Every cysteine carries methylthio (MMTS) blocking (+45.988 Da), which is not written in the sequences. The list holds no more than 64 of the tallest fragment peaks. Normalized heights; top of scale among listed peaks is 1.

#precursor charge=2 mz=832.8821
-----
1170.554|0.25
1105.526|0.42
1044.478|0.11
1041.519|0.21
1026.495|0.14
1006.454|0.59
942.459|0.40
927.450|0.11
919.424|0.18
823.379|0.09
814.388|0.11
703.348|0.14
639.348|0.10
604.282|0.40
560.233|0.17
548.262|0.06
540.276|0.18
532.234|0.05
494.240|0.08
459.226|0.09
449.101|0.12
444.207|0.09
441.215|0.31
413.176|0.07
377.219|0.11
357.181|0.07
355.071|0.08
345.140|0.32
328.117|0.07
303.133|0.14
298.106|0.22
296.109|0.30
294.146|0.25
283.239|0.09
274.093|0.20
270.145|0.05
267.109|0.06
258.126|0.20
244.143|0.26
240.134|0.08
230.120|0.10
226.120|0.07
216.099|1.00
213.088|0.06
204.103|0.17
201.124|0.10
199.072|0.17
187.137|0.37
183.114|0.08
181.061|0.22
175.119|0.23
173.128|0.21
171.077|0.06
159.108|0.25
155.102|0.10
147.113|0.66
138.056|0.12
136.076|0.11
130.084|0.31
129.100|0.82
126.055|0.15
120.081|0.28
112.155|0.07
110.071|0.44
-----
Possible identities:
1. SQSQEVSSEVYFM[+15.9949]K, 99%
Elemental formula: C71H109N17O27S
Mass error: +5.8 ppm
Intensity explained: 50%
Bond coverage: 10 of 13
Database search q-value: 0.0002
Residues the ladder does not order: S1-Q2, Q4-E5, S8-E9
Fragment annotation: 120.081 F immonium; 130.084 y1-NH3; 136.076 Y immonium; 147.113 y1; 199.072 b2-NH3; 216.099 b2; 294.146 y2; 303.133 b3; 345.140 internal-SQE; 377.219 y3-CH4SO; 413.176 b4-H2O; 441.215 y3; 444.207 internal-SQEV; 532.234 a5; 560.233 b5; 604.282 y4; 639.348 y5-CH4SO; 703.348 y5; 814.388 y6-H2O; 919.424 y7; 942.459 y8-CH4SO; 1006.454 y8; 1041.519 y9-CH4SO; 1105.526 y9

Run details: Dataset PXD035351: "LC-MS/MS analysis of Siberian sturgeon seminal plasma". The sample material stems from Acipenser baerii. Conditions of this sample: material: seminal plasma; treatment: LH-RH injection. The digesting enzyme was trypsin. Data acquired on Orbitrap Exploris 480.